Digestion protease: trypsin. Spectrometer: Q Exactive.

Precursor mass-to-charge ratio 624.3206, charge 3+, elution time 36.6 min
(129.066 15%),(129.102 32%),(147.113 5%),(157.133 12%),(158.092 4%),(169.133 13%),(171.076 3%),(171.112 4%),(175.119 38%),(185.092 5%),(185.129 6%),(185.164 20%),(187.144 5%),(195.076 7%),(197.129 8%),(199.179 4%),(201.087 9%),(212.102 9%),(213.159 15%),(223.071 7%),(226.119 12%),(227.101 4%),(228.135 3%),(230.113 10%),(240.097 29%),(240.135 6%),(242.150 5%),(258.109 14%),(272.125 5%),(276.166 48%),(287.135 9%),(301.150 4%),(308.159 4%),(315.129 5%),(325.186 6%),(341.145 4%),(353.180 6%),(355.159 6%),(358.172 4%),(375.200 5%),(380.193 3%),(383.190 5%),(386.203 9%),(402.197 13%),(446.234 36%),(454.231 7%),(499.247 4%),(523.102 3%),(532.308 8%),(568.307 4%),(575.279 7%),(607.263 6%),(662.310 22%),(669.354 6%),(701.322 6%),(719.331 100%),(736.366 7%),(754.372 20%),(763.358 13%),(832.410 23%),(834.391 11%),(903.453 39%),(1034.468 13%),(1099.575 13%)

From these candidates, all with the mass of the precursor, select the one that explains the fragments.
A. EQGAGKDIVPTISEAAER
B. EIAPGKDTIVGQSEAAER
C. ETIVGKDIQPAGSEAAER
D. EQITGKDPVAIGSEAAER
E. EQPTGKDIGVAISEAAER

D, peptide EQITGKDPVAIGSEAAER. b and y ions with a match: 7 for A, 5 for B, 6 for C, 10 for D and 7 for E.

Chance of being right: 0.99
Marked peaks: 719.331 is y7, 903.453 is y9, 175.119 is y1, 446.234 is y4, 240.097 is b2-18, 832.410 is y8, 662.310 is y6, 754.372 is b7-18, 258.109 is b2, 402.197 is internal-TGKD, 1099.575 is y11, 169.133 is internal-PV-28, 157.133 is internal-AI-28, 230.113 is a2, 287.135 is y2-17, 201.087 is internal-EA, 197.129 is internal-PV, 454.231 is b4-18, 575.279 is y5, 353.180 is b3-18, 701.322 is y7-18, 185.129 is internal-AI, 383.190 is internal-DPVA, 242.150 is internal-QI, 375.200 is y3, 272.125 is internal-EAA, 358.172 is y3-17, 301.150 is internal-GKD, 568.307 is b11-17(2+), 171.112 is internal-VA, 158.092 is y1-17